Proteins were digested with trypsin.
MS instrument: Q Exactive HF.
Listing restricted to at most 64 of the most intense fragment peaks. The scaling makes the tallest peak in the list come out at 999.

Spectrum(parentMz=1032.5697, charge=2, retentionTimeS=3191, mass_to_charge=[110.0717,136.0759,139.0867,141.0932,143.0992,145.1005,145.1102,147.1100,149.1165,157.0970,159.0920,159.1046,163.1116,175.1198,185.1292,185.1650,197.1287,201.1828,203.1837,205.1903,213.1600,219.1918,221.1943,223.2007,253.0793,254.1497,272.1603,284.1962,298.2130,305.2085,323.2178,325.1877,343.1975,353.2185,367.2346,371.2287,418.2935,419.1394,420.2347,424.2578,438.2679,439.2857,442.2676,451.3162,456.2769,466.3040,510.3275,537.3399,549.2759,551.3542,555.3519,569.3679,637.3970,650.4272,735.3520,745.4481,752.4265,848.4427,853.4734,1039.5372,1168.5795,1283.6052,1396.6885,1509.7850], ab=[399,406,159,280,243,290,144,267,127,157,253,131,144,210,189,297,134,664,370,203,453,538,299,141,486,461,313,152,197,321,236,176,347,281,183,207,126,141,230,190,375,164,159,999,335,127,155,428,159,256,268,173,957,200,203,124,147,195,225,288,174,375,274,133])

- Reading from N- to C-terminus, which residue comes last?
  Lysine, i.e. K.

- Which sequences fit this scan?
  VLGTLALIDEGETDWK[iTRAQ8plex]
How sure: 99%

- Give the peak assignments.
  451.32 is y1, 637.40 is y2, 254.15 is int LGT-H2O, 213.16 is b2, 537.34 is b6-H2O, 1283.61 is y8, 343.20 is int GTLA, 272.16 is int LGT, 185.17 is a2, 1039.54 is y6, 353.22 is b4-H2O, 1396.69 is y9, 555.35 is b6, 159.09 is immonium W, 853.47 is y4, 371.23 is b4, 650.43 is b7-H2O, 298.21 is int LAL, 1168.58 is y7, 752.43 is y3, 1509.79 is y10, 466.30 is b5-H2O

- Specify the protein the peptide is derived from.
  Inorganic pyrophosphatase (C7M84_006569, A0A3R7PKM8), residues 181 to 196.

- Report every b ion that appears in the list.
  b2, b4 and b6.